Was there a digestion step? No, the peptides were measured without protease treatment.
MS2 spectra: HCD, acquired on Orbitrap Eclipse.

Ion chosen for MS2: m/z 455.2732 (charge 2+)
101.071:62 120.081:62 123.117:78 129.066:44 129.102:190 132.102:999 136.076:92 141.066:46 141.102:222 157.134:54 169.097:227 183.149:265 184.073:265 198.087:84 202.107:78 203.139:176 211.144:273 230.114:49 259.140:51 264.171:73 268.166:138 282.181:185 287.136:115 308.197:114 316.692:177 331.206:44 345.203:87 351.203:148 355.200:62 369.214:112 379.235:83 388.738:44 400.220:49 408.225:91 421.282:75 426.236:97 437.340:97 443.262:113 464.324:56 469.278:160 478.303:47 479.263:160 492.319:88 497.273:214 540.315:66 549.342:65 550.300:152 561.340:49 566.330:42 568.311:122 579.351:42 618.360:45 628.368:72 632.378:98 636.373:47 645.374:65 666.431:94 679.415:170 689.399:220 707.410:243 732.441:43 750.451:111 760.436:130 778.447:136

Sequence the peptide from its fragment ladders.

The precursor ion (m/z 455.2732, charge 2+) has a neutral mass of 908.532 Da.

Stepping through the y ions from the C-terminus, beginning from water plus a proton (19.018):
y1 132.102: +113.084 = L/I
y2 203.139: +71.037 = A
y(n) 628.368: +425.229 = an unassigned stretch
Last y ion to MH+: 281.17 = an unassigned stretch

From the N-terminus, the b series, with one proton (1.007) as its origin:
b2 169.097: +168.090 = possibly A + P
b3 282.181: +113.084 = L/I
b4 379.235: +97.054 = P
b5 492.319: +113.084 = L/I
b6 549.342: +57.023 = G
b8 707.410: +158.068 = possibly A + S, or G + T
b9 778.447: +71.037 = A
Difference between MH+ less water and the last b ion: 113.08 = L/I

From these steps alone: {168.090}LPLG{158.068}AL. Read L as L or I.

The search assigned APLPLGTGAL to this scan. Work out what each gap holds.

168.090 = AP (calculated 168.090)
158.068 = TG (calculated 158.069)
Calculated mass 908.533 Da; observed 908.532 Da.

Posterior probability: 0.95
Other contenders: PLGTAGPLAL (prob. 0.05)
Assigned peaks for the leading candidate: y1 = 132.102, a2 = 141.102, b2 = 169.097, y2 = 203.139, int(TGA) = 230.114, b3-H2O = 264.171, int(PLG) = 268.166, b3 = 282.181, int(GTGA) = 287.136, int(PLP) = 308.197, int(PLGT) = 369.214, b4 = 379.235, y5-H2O = 400.220, int(PLPL) = 421.282, int(PLGTG) = 426.236, a5 = 464.324, int(PLPLG) = 478.303, b5 = 492.319, int(PLGTGA) = 497.273, b6 = 549.342, int(PLPLGT) = 579.351, y7 = 628.368, b7-H2O = 632.378, a8 = 679.415, b8-H2O = 689.399, b8 = 707.410, a9 = 750.451, b9-H2O = 760.436, b9 = 778.447